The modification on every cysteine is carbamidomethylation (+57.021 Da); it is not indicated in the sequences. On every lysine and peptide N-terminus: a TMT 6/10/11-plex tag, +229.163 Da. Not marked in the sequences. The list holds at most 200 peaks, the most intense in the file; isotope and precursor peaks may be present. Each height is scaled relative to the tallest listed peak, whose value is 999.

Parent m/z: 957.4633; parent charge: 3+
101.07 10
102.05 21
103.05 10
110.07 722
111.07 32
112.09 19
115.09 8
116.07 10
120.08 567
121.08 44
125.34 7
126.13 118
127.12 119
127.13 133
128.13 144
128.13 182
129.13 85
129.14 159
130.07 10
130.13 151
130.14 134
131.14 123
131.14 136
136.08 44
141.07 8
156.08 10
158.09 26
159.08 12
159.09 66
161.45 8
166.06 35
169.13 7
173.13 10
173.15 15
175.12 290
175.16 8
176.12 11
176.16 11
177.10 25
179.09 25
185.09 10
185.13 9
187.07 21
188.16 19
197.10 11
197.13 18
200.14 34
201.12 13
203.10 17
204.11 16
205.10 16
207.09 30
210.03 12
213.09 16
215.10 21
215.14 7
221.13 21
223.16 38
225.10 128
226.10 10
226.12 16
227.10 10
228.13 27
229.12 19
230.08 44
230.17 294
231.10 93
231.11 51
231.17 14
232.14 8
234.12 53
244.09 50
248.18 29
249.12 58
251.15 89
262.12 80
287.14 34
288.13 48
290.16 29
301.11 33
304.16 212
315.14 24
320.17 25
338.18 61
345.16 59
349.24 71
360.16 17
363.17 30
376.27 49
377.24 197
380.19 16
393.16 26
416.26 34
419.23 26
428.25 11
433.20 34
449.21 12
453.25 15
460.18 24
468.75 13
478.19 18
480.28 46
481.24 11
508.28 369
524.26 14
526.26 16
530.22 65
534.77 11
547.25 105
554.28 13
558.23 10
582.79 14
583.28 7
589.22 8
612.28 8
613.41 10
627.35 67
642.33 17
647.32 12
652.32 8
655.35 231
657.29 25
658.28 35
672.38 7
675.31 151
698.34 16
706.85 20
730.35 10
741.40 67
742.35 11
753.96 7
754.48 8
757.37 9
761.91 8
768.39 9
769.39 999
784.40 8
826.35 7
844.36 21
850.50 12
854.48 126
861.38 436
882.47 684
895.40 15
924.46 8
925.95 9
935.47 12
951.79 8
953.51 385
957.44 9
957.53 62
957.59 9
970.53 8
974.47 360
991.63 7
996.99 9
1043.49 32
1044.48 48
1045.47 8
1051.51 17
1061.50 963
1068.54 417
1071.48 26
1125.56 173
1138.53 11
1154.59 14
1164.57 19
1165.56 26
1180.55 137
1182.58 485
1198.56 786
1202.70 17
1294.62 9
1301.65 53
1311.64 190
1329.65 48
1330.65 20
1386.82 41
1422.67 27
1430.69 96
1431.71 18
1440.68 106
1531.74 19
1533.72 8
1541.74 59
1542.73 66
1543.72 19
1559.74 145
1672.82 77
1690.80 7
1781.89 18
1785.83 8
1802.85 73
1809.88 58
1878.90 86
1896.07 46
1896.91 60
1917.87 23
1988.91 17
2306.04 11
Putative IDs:
1) FMFNIADGGFTELHSLWQNEER [0.99]
Modifications: only the fixed ones; Molecular formula: C127[13C]4H189N32[15N]O38S; Calculated monoisotopic mass: 2869.3697 Da; Bonds covered: 21 of 21; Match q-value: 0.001
Peak annotations:
mz,ion
101.07,imm. Q
102.05,imm. E
110.07,imm. H
111.07,imm. H M+1
112.09,imm. R-NH3
120.08,imm. F
121.08,imm. F M+1
126.13,reporter
127.12,reporter
127.13,reporter
128.13,reporter
128.13,reporter
129.13,reporter
129.14,reporter
130.13,reporter
130.14,reporter
131.14,reporter
131.14,reporter
158.09,y1-NH3
159.08,int AD-CO
159.09,imm. W
173.13,int SL-CO
175.12,y1
176.12,y1 M+1
177.10,int GF-CO
185.13,int IA
187.07,int AD
197.10,int HS-CO
200.14,int NI-CO
201.12,int SL
203.10,int TE-CO
205.10,int GF
207.09,int HS-H2O
213.09,int TE-H2O
221.13,int FT-CO
223.16,int LH-CO
225.10,int HS
226.10,int HS M+1
228.13,int NI
230.08,int DGG
230.17,tag ion
231.10,int TE
231.11,int FT-H2O
231.17,tag ion M+1
234.12,int FN-CO
244.09,int NE
249.12,int FT
251.15,int LH
262.12,int FN
287.14,y2-NH3
301.11,int ADGG
304.16,y2
315.14,int WQ
320.17,int LHS-H2O
338.18,int LHS
349.24,a1
363.17,int GGFT
377.24,b1
380.19,int ELH
393.16,int MFN
433.20,y3
480.28,a2
481.24,int TELH
508.28,b2
524.26,int HSLW
530.22,y4-NH3
547.25,y4
558.23,int WQNE
627.35,a3
647.32,y10-H2O++
655.35,b3
657.29,y5-H2O
658.28,y5-NH3
675.31,y5
741.40,a4
769.39,b4
844.36,y6-NH3
854.48,a5
861.38,y6
882.47,b5
951.79,precursor-NH3+++
953.51,b6
974.47,y7
996.99,b16-NH3++
1043.49,y8-H2O
1044.48,y8-NH3
1051.51,y18++
1061.50,y8
1068.54,b7
1125.56,b8
1154.59,a9
1164.57,b9-H2O
1165.56,b9-NH3
1180.55,y9-H2O
1182.58,b9
1198.56,y9
1294.62,y10-NH3
1301.65,a10
1311.64,y10
1329.65,b10
1422.67,y11-H2O
1430.69,b11
1431.71,b11 M+1
1440.68,y11
1531.74,a12
1541.74,y12
1542.73,y12 M+1
1543.72,y12 M+2
1559.74,b12
1672.82,b13
1781.89,a14
1785.83,y15-NH3
1802.85,y15
1809.88,b14
1878.90,b15-H2O
1896.91,b15
1917.87,y16
1988.91,y17

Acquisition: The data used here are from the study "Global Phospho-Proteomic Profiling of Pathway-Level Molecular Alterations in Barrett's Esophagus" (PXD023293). The sample comes from Homo sapiens. Sample conditions: material: esophageal biopsy; multiplexed: Barrett's esophagus, paired adjacent normal and non-Barrett's control biopsies. The protease here was trypsin. Mass spectrometer used: Q Exactive HF-X. Charge deconvolution was applied to those fragments whose charge was readable.